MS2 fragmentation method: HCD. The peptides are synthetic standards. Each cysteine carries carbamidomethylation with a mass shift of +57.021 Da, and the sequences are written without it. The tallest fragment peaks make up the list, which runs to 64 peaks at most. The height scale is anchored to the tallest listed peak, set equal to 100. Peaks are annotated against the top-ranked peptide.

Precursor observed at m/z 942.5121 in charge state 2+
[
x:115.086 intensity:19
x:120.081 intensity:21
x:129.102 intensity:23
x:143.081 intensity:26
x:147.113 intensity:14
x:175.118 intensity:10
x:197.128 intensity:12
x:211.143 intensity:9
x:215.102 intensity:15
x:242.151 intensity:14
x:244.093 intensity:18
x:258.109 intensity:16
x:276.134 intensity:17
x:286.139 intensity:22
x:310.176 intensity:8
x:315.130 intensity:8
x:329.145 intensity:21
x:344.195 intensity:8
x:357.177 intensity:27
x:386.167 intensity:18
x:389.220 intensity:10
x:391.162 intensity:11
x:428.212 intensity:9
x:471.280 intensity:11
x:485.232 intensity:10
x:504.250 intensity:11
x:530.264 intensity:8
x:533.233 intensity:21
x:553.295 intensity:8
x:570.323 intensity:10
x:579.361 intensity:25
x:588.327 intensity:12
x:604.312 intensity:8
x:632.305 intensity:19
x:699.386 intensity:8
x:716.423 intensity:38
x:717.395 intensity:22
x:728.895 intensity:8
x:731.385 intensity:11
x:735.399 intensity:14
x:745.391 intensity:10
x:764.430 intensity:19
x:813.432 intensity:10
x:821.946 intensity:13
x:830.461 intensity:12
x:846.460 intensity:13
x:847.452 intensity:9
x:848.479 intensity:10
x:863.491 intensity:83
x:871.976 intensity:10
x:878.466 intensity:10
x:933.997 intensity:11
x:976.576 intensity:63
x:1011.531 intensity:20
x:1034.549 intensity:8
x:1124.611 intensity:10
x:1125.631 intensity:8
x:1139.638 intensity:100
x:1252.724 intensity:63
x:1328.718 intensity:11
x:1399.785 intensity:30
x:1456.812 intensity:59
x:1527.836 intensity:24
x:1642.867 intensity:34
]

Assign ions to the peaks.
147.113: y1 +K | 310.176: y2 +Y | 579.361: y4 +RL | 716.423: y5 +H | 863.491: y6 +F | 976.576: y7 +I | 1139.638: y8 +Y | 570.323: y8++ | 1252.724: y9 +L | 1399.785: y10 +F | 1456.812: y11 +G | 1527.836: y12 +A | 764.430: y12++ | 1642.867: y13 +D | 821.946: y13++ | 143.081: b2 +AA | 242.151: b3 +V | 357.177: b4 +D | 428.212: b5 +A | 485.232: b6 +G | 632.305: b7 +F | 745.391: b8 +L | 731.385: b13++ | 129.102: y1-H2O | 699.386: y5-NH3 | 846.460: y6-NH3 | 813.432: y13-NH3++ | 115.086: a2 | 604.312: a7 | 717.395: a8 | 933.997: parent-NH3++ | 215.102: internal VD | 244.093: internal DAG | 276.134: internal AGF | 286.139: internal AVD | 389.220: internal AGFL | 391.162: internal DAGF | 120.081: immonium F

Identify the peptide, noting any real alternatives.
AAVDAGFLYIFHRLYK [near certain]

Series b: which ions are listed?
b2, b3, b4, b5, b6, b7, b8 and b13.

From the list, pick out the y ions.
y1, y2, y4, y5, y6, y7, y8, y9, y10, y11, y12 and y13.